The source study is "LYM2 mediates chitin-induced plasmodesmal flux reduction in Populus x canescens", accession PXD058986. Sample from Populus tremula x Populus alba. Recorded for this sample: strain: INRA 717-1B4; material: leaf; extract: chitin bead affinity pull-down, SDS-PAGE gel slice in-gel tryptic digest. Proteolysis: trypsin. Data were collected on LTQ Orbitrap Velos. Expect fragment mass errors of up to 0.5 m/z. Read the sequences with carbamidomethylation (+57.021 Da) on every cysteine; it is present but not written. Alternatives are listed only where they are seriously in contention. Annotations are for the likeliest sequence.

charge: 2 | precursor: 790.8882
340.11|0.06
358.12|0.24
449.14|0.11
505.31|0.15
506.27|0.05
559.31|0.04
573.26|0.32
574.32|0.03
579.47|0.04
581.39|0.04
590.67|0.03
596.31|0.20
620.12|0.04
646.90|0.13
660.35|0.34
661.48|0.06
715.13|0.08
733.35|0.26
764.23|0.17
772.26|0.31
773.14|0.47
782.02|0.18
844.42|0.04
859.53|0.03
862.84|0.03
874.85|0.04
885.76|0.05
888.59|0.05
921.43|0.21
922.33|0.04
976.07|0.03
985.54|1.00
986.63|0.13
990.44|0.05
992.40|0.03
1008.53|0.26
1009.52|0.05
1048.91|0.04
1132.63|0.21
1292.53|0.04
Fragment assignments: 573.26 = y5, 660.35 = y6, 773.14 = y7, 888.59 = y8, 985.54 = y9, 1132.63 = y10, 1292.53 = y11, 646.90 = y11(2+), 449.14 = b3, 596.31 = b4, 921.43 = b7, 1008.53 = b8, 990.44 = b8-H2O, 782.02 = parent-H2O(2+), 574.32 = y5 iso1, 661.48 = y6 iso1, 922.33 = b7 iso1, 986.63 = y9 iso1, 1009.52 = b8 iso1
Proposed sequence: (+27.99)-LFCFPDLSPSLEK
Estimated probability: 0.85
Alternatives: none in contention
PTMs: formylation on the N-terminus
Molecular formula: C73H109N15O22S
Explained intensity: 68%
Bond coverage: 7 of 12
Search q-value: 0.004
Neutral mass: 1579.762 Da
Residues whose order the peaks leave open: L1-F2, P9-K13